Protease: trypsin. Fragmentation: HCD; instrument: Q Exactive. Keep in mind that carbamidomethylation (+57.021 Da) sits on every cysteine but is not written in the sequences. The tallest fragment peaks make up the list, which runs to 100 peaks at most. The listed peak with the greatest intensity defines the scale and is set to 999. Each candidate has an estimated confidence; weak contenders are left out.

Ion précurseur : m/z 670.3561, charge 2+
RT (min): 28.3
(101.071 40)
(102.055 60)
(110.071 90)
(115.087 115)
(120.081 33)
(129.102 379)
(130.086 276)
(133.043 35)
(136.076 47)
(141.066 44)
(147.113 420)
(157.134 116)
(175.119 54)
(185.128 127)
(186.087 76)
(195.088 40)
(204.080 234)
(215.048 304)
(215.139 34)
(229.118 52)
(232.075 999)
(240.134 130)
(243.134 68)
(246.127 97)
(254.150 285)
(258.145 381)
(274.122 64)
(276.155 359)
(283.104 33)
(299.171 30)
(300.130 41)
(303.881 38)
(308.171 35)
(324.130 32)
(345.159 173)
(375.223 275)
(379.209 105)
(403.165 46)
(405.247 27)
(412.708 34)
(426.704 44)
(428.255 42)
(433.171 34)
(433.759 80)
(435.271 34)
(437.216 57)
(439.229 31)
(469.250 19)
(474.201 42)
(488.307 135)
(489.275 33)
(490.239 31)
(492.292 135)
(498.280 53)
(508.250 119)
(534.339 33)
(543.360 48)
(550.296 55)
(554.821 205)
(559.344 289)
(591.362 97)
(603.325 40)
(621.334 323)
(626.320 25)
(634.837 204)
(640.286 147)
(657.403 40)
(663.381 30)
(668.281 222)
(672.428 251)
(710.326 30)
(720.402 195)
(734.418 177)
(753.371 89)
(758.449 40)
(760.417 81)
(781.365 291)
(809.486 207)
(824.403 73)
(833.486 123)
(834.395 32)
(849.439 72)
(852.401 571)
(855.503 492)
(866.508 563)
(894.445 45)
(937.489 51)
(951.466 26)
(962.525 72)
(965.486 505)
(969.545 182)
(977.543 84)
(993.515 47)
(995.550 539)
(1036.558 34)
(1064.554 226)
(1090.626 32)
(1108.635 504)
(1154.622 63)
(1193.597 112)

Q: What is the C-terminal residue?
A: Lysine, written K.

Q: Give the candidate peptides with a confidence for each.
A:
#1 ACLEGHLAIVEK | 99%

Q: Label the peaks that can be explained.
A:
mz,ion
102.06,imm. E
110.07,imm. H
129.10,y1-H2O
130.09,y1-NH3
133.04,imm. C(cam)
147.11,y1
157.13,LA-CO internal
185.13,LA internal
195.09,GH internal
204.08,a2
215.14,LE-CO internal
229.12,VE internal
232.08,b2
243.13,LE internal
246.13,CL-CO internal
258.15,y2-H2O
274.12,CL internal
276.16,y2
308.17,GHL internal
324.13,EGH internal
345.16,b3
375.22,y3
379.21,GHLA internal
403.17,CLE internal
405.25,y7^2+
426.70,b8^2+
433.76,y8^2+
435.27,HLAI internal
437.22,LEGH internal
474.20,b4
488.31,y4
489.28,y9-H2O^2+
498.28,y9^2+
554.82,y10^2+
559.34,y5
626.32,y11-NH3^2+
634.84,y11^2+
640.29,a6
668.28,b6
672.43,y6
753.37,a7
781.37,b7
809.49,y7
824.40,a8
834.40,b8-H2O
852.40,b8
866.51,y8
937.49,a9
965.49,b9
977.54,y9-H2O
995.55,y9
1036.56,a10
1064.55,b10
1090.63,y10-H2O
1108.64,y10
1193.60,b11

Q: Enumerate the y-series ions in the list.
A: y1, y2, y3, y4, y5, y6, y7, y8, y9, y10 and y11.

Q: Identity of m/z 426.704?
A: m/z: 426.704 | Ion: b8^2+ | Description: the first 8 residues (ACLEGHLA), charge 2+